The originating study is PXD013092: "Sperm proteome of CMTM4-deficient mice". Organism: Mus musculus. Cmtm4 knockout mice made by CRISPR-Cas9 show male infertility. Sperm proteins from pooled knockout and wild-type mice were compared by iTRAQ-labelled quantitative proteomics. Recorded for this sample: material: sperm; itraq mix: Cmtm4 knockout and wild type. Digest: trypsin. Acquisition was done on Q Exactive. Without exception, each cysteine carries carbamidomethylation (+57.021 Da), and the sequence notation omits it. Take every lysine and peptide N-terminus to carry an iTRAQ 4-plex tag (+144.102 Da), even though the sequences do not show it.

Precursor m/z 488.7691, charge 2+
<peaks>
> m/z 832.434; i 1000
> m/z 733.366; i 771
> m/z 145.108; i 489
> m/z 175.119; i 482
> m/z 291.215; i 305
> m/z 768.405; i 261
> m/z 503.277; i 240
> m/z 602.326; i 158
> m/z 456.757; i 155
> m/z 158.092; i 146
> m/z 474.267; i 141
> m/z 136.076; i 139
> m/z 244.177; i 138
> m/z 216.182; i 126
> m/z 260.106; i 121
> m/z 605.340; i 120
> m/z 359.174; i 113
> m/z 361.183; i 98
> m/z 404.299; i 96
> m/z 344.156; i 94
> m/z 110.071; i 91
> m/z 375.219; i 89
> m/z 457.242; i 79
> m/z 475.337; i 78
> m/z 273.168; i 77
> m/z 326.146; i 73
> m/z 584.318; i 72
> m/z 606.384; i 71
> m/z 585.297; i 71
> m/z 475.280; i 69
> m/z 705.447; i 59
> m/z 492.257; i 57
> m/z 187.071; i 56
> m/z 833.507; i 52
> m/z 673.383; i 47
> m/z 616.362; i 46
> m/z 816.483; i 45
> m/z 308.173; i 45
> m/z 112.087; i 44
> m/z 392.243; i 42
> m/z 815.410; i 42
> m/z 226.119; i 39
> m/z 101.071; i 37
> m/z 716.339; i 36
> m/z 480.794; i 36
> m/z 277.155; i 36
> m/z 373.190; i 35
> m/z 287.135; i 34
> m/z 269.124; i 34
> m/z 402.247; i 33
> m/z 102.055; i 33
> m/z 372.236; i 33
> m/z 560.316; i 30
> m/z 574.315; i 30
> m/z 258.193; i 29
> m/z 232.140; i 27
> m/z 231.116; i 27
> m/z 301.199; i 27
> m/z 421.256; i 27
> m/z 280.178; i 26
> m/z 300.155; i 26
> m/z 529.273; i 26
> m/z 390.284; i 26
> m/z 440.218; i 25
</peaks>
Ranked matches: {"VMQLGER": 0.99}
PTMs: only the fixed ones
Chemical formula: C38[13C]3H73N12[15N]O12S
Calculated monoisotopic mass: 975.5293 Da
Cleavages seen: 6 of 6
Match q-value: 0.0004
Organism: Mus musculus
Order not shown by the fragments: none
Ion assignments:
<peaks>
> m/z 832.434; i 1000; label ?
> m/z 733.366; i 771; label y6
> m/z 145.108; i 489; label whole tag
> m/z 175.119; i 482; label y1
> m/z 291.215; i 305; label ?
> m/z 768.405; i 261; label ?
> m/z 503.277; i 240; label b3
> m/z 602.326; i 158; label y5
> m/z 456.757; i 155; label ?
> m/z 158.092; i 146; label y1-NH3
> m/z 474.267; i 141; label y4
> m/z 136.076; i 139; label ?
> m/z 244.177; i 138; label b1
> m/z 216.182; i 126; label a1
> m/z 260.106; i 121; label int(MQ)
> m/z 605.340; i 120; label ?
> m/z 359.174; i 113; label ?
> m/z 361.183; i 98; label y3
> m/z 404.299; i 96; label ?
> m/z 344.156; i 94; label y3-NH3
> m/z 110.071; i 91; label ?
> m/z 375.219; i 89; label b2
> m/z 457.242; i 79; label y4-NH3
> m/z 475.337; i 78; label ?
> m/z 273.168; i 77; label ?
> m/z 326.146; i 73; label ?
> m/z 584.318; i 72; label y5-H2O
> m/z 606.384; i 71; label ?
> m/z 585.297; i 71; label y5-NH3
> m/z 475.280; i 69; label a3
> m/z 705.447; i 59; label ?
> m/z 492.257; i 57; label ?
> m/z 187.071; i 56; label int(GE)
> m/z 833.507; i 52; label ?
> m/z 673.383; i 47; label b5
> m/z 616.362; i 46; label b4
> m/z 816.483; i 45; label ?
> m/z 308.173; i 45; label ?
> m/z 112.087; i 44; label immonium R-NH3
> m/z 392.243; i 42; label ?
> m/z 815.410; i 42; label ?
> m/z 226.119; i 39; label ?
> m/z 101.071; i 37; label immonium Q
> m/z 716.339; i 36; label y6-NH3
> m/z 480.794; i 36; label ?
> m/z 277.155; i 36; label ?
> m/z 373.190; i 35; label int(MQL)
> m/z 287.135; i 34; label y2-NH3
> m/z 269.124; i 34; label ?
> m/z 402.247; i 33; label ?
> m/z 102.055; i 33; label immonium E
> m/z 372.236; i 33; label ?
> m/z 560.316; i 30; label ?
> m/z 574.315; i 30; label ?
> m/z 258.193; i 29; label ?
> m/z 232.140; i 27; label ?
> m/z 231.116; i 27; label ?
> m/z 301.199; i 27; label ?
> m/z 421.256; i 27; label ?
> m/z 280.178; i 26; label ?
> m/z 300.155; i 26; label int(LGE)
> m/z 529.273; i 26; label ?
> m/z 390.284; i 26; label ?
> m/z 440.218; i 25; label ?
</peaks>